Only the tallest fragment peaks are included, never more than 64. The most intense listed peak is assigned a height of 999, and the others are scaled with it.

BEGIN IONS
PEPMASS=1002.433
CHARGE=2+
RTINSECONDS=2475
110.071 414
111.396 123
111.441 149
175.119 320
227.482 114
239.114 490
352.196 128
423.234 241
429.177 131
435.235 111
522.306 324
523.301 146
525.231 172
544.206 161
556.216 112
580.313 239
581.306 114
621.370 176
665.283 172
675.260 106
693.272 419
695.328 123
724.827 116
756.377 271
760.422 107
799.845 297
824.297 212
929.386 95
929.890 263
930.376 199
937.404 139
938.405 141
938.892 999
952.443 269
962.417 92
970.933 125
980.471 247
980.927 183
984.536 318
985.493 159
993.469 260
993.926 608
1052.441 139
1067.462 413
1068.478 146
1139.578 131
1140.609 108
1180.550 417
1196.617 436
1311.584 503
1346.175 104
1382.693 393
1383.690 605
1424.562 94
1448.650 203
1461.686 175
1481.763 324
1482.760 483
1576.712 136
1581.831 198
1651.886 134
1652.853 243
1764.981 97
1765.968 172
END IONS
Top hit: WNGN(-nh3)THMIDQEDLYER (uncertain) / WN(-nh3)GNTHMIDQEDLYER (outside chance)
Measured neutral mass: 2002.851 Da
Fragment ions under the best match:
110.071: H immonium
175.119: y1
525.231: y8-H2O 2+
556.216: b5
580.313: y4
665.283: a6
675.260: b6-H2O
693.272: b6
695.328: y5
724.827: y11 2+
937.404: b8
938.405: b8 isotope
952.443: y7
993.926: p-NH3 2+
1052.441: b9
1067.462: y8
1180.550: y9
1311.584: y10
1424.562: b12
1448.650: y11

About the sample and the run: Derived from Bos taurus. The digestion used trypsin. MS2 spectra: HCD, acquired on Q Exactive HF.